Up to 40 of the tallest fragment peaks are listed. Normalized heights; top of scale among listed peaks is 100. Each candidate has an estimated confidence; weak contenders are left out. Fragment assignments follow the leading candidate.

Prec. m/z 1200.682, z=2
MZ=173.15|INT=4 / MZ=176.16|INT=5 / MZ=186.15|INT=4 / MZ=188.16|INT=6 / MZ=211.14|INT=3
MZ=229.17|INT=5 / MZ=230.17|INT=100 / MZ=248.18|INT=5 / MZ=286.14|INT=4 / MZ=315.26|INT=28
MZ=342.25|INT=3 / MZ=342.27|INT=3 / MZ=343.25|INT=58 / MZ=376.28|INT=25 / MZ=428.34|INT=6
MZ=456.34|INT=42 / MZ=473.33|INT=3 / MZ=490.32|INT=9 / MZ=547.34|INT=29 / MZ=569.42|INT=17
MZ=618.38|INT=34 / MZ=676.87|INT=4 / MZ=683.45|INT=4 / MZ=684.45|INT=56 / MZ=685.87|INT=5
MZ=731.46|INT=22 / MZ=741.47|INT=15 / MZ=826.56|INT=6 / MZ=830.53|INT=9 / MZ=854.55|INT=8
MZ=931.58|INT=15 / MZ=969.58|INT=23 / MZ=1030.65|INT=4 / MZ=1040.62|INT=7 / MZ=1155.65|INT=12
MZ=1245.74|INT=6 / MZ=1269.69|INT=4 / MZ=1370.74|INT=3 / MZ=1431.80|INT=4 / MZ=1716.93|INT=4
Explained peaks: {"230.17": "tag ion", "286.14": "int(LDG)", "315.26": "a1", "343.25": "b1", "376.28": "y1", "428.34": "a2", "456.34": "b2", "490.32": "y2", "547.34": "y3", "569.42": "b3", "618.38": "y4", "684.45": "b4", "731.46": "y5", "741.47": "b5", "826.56": "a6", "830.53": "y6", "854.55": "b6", "931.58": "y7", "969.58": "b7", "1030.65": "y8", "1040.62": "b8", "1155.65": "b9", "1245.74": "y10", "1269.69": "b10", "1370.74": "b11", "1431.80": "y12", "1716.93": "y15"}
What it could be:
1. (+229.16)-IILDGLDADNTVTVIAGNK(+229.16), almost certain
PTMs: a TMT 6/10/11-plex tag on the N-terminus and a TMT 6/10/11-plex tag on K19
Elemental formula: C100[13C]8H184N24[15N]2O34
Monoisotopic mass: 2399.3677 Da
Bond coverage: 18 of 18
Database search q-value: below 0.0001
Organism: Equus caballus
Observed mass: 2399.349 Da

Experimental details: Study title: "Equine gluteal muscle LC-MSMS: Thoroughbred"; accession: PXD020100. Source organism: Equus caballus. Digestion: trypsin. Source instrument: Q Exactive HF.